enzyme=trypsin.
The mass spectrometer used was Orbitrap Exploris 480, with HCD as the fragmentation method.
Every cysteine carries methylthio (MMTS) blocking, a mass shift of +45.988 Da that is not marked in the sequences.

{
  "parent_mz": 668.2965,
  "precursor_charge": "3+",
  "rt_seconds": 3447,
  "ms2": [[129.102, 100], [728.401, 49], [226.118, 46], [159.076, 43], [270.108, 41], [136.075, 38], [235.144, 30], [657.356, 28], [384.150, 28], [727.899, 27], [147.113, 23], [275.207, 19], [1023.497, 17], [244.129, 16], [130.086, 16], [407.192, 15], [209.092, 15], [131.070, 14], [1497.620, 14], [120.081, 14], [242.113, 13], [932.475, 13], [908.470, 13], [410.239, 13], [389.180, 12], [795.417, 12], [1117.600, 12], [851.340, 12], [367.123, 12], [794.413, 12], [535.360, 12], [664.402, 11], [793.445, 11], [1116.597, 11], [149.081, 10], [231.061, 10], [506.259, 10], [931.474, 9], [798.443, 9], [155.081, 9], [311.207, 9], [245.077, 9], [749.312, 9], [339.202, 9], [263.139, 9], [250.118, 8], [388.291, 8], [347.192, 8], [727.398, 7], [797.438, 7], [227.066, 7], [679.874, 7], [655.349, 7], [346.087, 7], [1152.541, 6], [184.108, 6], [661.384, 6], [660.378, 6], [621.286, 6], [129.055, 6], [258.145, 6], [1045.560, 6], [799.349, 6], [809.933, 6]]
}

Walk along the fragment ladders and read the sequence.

The precursor ion at m/z 668.2965 carries charge 3+, so its neutral mass is 2001.868 Da.

y ions: C-terminus first, starting mass water plus a proton (19.018):
y1 147.113: +128.095 = K
y2 275.207: +128.094 = K
y3 388.291: +113.084 = L/I
y4 535.360: +147.069 = F
y5 664.402: +129.042 = E
y6 793.445: +129.043 = E
y7 908.470: +115.025 = D
y8 1023.497: +115.027 = D
y9 1152.541: +129.044 = E
y? 1497.620: +345.079 = unidentified residues
Difference between MH+ and the last y ion: 505.25 = unidentified residues

b ladder from the N-terminus, baseline proton = 1.007:
b2 244.129: +243.122 = a mass that would fit D + K, or R + S
b3 407.192: +163.063 = Y
b4 506.259: +99.067 = V
b5 621.286: +115.027 = D
b7 851.340: +230.054 = perhaps D + D

What the steps support is <gap 243.122>YVD<gap 230.054>EDDEEFLKK; they leave the rest open. L is written for L/I.

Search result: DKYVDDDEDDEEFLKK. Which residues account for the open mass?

The gap of 243.122 is DK, calculated 243.122.
The gap of 230.054 is DD, calculated 230.054.
The whole peptide comes to 2001.869 Da, against 2001.868 measured.

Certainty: 99%
Explained peaks: imm(F) at 120.08, y1-H2O at 129.10, y1-NH3 at 130.09, imm(Y) at 136.08, y1 at 147.11, b2-H2O at 226.12, b2 at 244.13, y2 at 275.21, internal DDD at 346.09, y3 at 388.29, b3-H2O at 389.18, b3 at 407.19, b4 at 506.26, y4 at 535.36, b5 at 621.29, y5 at 664.40, y12²⁺ at 749.31, y6 at 793.45, b7 at 851.34, y7 at 908.47, y8 at 1023.50, y9 at 1152.54, y12 at 1497.62